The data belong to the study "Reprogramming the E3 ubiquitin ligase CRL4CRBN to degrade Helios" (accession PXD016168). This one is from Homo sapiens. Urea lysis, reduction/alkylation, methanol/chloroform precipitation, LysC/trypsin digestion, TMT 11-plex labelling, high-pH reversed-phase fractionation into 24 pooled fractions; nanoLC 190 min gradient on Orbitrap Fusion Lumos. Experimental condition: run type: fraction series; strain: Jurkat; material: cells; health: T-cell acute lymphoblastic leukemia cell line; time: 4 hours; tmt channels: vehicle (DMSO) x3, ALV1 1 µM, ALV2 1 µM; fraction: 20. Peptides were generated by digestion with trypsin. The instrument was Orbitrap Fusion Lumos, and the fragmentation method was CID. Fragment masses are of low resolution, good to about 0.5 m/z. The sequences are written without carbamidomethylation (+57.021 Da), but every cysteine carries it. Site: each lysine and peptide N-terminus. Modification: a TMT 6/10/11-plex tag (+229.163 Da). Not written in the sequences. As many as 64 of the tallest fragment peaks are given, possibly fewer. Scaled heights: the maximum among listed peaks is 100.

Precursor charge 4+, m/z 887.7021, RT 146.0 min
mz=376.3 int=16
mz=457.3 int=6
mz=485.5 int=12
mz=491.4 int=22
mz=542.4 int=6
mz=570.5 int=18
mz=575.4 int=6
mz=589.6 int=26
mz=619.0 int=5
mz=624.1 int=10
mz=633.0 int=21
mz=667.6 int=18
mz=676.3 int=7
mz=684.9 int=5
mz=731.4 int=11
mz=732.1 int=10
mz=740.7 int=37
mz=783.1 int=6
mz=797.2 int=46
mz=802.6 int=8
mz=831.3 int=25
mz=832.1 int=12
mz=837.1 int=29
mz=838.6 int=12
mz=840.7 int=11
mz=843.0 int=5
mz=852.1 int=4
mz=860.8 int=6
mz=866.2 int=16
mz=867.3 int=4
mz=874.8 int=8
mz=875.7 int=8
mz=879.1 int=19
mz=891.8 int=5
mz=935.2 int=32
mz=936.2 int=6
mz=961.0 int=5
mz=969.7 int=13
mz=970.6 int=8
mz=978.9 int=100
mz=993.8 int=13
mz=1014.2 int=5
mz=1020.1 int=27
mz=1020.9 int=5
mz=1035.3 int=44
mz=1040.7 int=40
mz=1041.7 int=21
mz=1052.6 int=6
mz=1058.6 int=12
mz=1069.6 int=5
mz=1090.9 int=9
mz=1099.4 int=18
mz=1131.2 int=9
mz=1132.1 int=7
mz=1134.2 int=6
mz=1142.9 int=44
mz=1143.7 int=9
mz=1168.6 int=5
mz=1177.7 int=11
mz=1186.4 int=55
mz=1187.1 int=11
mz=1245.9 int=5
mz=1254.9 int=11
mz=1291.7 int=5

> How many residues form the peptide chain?
Length: 28 residues.

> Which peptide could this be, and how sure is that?
INIPGNMAHSSQLSSPGFCNTFRPVDDK (near certain)

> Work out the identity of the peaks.
y(1) (376.3), y(2) (491.4), y(5) (802.6), y(12)++ (843.0), y(14)++ (935.2), y(15)++ (978.9), y(16)++ (1035.3), y(17)++ (1099.4), y(18)++ (1142.9), y(19)++ (1186.4), y(20)++ (1254.9), y(20)+++ (837.1), y(25)+++ (993.8), b(2) (457.3), b(3) (570.5), b(6) (838.6), b(7)++ (485.5), b(8) (1040.7), b(9) (1177.7), b(9)++ (589.6), b(10)++ (633.0), b(12)++ (740.7), b(13)++ (797.2), b(14)++ (840.7), b(17)++ (961.0), b(26)+++ (1020.1), b(27)+++ (1058.6), y(20)-H2O++ (1245.9), a(3) (542.4), y(14)+++ or b(10)-H2O++ (624.1), b(4) or b(11)-H2O++ (667.6), b(7) or y(15)-H2O++ (969.7), b(8) iso1 (1041.7)